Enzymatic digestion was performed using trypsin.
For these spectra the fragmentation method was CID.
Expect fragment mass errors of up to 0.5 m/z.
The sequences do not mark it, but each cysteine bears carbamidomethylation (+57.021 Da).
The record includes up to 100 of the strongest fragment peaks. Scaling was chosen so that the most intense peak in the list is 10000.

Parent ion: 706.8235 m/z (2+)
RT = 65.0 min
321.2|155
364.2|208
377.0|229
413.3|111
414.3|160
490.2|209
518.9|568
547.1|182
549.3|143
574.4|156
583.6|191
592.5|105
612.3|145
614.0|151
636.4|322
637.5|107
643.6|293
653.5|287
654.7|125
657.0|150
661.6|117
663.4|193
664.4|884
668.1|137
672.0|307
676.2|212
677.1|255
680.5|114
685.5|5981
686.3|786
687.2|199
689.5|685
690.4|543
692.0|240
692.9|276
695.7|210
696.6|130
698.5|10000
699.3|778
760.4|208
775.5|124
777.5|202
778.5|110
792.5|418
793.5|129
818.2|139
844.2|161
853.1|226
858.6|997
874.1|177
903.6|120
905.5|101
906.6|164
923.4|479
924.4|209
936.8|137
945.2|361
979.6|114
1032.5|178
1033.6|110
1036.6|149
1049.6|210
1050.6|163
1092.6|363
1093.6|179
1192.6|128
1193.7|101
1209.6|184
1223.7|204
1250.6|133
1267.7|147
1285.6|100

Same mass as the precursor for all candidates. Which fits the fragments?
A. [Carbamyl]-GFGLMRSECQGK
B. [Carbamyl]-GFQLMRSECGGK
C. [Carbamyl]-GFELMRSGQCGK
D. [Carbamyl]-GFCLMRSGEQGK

[Carbamyl]-GFELMRSGQCGK, option C.

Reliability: 85%
Interpreted peaks: 364.2: y_3; 490.2: b_4; 518.9: y_9(2+); 636.4: y_6; 637.5: y_6+i; 760.4: b_6-NH3; 777.5: b_6; 778.5: b_6+i; 792.5: y_7; 793.5: y_7+i; 923.4: y_8; 924.4: y_8+i; 1049.6: b_9; 1050.6: b_9+i